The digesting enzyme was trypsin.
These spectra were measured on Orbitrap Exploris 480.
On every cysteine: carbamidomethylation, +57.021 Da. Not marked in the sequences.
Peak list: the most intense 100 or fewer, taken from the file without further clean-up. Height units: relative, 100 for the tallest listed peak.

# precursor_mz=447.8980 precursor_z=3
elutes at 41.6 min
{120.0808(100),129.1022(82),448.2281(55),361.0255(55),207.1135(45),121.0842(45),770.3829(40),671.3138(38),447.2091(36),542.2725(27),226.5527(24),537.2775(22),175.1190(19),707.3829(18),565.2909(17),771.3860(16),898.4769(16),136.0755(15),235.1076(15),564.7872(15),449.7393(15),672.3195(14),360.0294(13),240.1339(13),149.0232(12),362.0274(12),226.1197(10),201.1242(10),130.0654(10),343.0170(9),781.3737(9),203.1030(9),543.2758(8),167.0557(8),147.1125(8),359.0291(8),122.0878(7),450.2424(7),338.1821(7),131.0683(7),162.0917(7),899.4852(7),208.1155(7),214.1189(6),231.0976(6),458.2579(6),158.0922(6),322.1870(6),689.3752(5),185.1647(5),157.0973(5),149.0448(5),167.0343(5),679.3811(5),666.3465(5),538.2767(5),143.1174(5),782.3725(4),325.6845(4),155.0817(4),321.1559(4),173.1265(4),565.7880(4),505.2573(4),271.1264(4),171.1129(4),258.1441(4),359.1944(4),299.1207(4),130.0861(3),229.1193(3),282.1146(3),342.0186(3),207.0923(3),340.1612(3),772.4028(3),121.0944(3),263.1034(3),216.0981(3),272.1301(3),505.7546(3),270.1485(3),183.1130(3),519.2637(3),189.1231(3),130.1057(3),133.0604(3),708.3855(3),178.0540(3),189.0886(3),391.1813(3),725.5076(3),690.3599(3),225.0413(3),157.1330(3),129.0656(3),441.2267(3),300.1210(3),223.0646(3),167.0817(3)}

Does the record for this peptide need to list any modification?
No, nothing to report.

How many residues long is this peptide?
It has 12 residues.

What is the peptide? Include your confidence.
GGVTEKVEGFYR, 99%

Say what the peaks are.
imm F 120.0808; y6 770.3829; y5 671.3138; y4 542.2725; y1 175.1190; y9++ iso1 565.2909; y6 iso1 771.3860; y7 898.4769; imm Y 136.0755; y9++ 564.7872; y7++ 449.7393; y5 iso1 672.3195; int GVT-H2O 240.1339; y4 iso1 543.2758; y7++ iso1 450.2424; y2 338.1821; y7 iso1 899.4852; b3 214.1189; int VTEK 458.2579; y1-NH3 158.0922; y2-NH3 321.1559; y9++ iso2 565.7880; y8-H2O++ 505.2573; int GVT 258.1441; int TEK 359.1944; y8-H2O++ iso1 505.7546; y7-NH3++ 441.2267

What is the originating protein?
endopeptidase La (Ferpe_1974, H9UES9), residues 679 to 690.

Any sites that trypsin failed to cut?
missed=1; after K6.